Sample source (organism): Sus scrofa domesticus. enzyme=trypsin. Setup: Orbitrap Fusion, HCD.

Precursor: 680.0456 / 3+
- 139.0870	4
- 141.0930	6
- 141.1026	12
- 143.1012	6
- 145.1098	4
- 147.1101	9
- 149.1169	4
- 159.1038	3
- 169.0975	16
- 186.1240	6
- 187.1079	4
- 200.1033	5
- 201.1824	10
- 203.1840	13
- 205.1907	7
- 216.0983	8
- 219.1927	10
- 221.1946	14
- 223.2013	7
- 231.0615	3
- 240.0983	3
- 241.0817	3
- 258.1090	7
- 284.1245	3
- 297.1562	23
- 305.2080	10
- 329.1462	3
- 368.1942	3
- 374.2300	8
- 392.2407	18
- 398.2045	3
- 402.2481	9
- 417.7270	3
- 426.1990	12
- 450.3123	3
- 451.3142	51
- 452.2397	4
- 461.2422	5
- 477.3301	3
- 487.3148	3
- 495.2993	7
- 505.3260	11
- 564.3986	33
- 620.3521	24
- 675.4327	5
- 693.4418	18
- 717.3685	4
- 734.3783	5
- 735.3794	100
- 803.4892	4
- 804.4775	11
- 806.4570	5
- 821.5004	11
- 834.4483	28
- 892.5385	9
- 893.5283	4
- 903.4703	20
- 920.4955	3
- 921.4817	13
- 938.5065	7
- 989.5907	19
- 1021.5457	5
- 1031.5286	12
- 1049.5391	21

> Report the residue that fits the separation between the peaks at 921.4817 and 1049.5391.
The gap amounts to 128.0574; the matching residue is glutamine (Q) at residue mass 128.0586.

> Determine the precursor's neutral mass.
2037.115 Da; that is (m/z − 1.00728) times 3.

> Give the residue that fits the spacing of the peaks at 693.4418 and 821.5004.
They sit 128.0586 apart, and that matches glutamine (Q) (residue mass 128.0586).

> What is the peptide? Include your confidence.
[iTRAQ8plex]-SLDDVSQPAQELK[iTRAQ8plex], 0.99

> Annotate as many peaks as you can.
141.1026 (int(PA-CO)), 169.0975 (int(PA)), 187.1079 (int(VS)), 200.1033 (int(AQ)), 216.0983 (int(SQ)), 231.0615 (int(DD)), 240.0983 (int(QE-H2O)), 258.1090 (int(QE)), 297.1562 (int(QPA)), 329.1462 (int(AQE)), 392.2407 (b1), 402.2481 (y4-H2O^2), 426.1990 (int(PAQE)), 451.3142 (y1), 477.3301 (a2), 487.3148 (b2-H2O), 495.2993 (y6^2), 505.3260 (b2), 564.3986 (y2), 620.3521 (b3), 675.4327 (y3-H2O), 693.4418 (y3), 717.3685 (b4-H2O), 735.3794 (b4), 803.4892 (y4-H2O), 804.4775 (y4-NH3), 806.4570 (a5), 821.5004 (y4), 834.4483 (b5), 892.5385 (y5), 903.4703 (b6-H2O), 921.4817 (b6), 989.5907 (y6), 1021.5457 (a7), 1031.5286 (b7-H2O), 1049.5391 (b7)